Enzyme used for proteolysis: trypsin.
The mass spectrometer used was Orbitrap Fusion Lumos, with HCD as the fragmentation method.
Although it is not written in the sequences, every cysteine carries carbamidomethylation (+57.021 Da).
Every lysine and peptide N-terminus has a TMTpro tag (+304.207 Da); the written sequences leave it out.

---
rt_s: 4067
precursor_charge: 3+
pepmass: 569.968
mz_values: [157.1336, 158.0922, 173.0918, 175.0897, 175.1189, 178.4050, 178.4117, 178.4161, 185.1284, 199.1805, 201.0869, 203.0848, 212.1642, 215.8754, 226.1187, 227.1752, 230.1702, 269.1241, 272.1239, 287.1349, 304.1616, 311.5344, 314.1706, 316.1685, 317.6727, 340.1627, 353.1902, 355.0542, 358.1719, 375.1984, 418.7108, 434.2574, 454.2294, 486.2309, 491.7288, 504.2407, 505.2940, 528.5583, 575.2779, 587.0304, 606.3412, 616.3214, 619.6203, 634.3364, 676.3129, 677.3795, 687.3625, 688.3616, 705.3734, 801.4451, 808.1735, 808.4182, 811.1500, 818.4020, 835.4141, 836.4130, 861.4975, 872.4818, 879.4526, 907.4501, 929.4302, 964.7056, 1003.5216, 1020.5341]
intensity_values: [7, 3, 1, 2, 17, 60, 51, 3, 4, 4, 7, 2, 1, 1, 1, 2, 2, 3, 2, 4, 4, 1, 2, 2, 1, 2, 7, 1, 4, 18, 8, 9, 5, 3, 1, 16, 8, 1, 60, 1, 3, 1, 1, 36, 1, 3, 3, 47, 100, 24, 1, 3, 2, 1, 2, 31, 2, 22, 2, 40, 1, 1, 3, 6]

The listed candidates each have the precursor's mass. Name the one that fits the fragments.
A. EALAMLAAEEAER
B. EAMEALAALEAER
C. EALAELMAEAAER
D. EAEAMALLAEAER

D, EAEAMALLAEAER. Matches among the b and y ions: 6 for A, 10 for B, 6 for C and 16 for D.

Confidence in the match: very high
Matched peaks: b4 (705.37) | y5 (575.28) | y6 (688.36) | b6 (907.45) | b3 (634.34) | b5 (836.41) | y7 (801.45) | y8 (872.48) | y3 (375.20) | y1 (175.12) | y4 (504.24) | b1 (434.26) | b2 (505.29) | AE internal (201.09) | AL-28 internal (157.13) | b7 (1020.53) | AL internal (185.13) | y2-17 (287.13) | LL-28 internal (199.18) | y2 (304.16) | y3-17 (358.17) | a4 (677.38) | y4-18 (486.23) | b4-18 (687.36) | y1-17 (158.09) | a5 (808.42) | y9 (1003.52) | a3 (606.34) | LAE internal (314.17) | AM-28 internal (175.09) | a6 (879.45) | AEA internal (272.12) | AM internal (203.08) | LL internal (227.18) | MAL internal (316.17) | b5-18 (818.40) | b3-18 (616.32) | AE-28 internal (173.09)